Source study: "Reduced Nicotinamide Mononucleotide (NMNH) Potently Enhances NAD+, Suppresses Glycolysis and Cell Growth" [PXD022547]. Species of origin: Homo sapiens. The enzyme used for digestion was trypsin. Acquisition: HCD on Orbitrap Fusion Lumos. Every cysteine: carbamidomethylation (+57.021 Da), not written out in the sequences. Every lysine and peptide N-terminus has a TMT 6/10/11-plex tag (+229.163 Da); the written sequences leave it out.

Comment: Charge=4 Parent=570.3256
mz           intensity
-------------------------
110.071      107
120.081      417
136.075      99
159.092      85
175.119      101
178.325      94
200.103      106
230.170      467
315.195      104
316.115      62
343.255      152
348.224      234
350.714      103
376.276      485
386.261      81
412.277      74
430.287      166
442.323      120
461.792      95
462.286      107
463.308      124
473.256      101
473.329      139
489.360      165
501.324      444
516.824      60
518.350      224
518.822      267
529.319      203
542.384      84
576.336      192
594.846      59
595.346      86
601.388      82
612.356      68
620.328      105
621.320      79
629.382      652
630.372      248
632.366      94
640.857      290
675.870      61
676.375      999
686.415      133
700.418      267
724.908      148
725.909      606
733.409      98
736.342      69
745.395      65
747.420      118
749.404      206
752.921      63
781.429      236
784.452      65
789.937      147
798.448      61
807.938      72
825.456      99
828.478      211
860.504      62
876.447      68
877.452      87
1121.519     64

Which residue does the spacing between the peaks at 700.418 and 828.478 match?
It works out to 128.060, which fits glutamine (Q) (residue mass 128.059).

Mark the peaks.
imm. Y at 136.075, y1 at 175.119, int. AQ at 200.103, intact tag at 230.170, int. AED at 316.115, b1 at 343.255, y3^2 at 348.224, b2-H2O at 412.277, b2 at 430.287, a3 at 473.329, b3 at 501.324, y6^2 at 518.822, y7^2 at 576.336, a4 at 601.388, b4-NH3 at 612.356, b4 at 629.382, y8^2 at 640.857, y9^2 at 676.375, b5 at 700.418, y10^2 at 725.909, y11-NH3^2 at 781.429, y11^2 at 789.937, y12^2 at 825.456, b6 at 828.478

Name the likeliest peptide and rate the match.
LSAQAQVAEDILDKYR
ID confidence: near certain
Runners-up: none found

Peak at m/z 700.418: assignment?
The ion b5 accounts for m/z 700.418: the first 5 residues (LSAQA), charge 1+.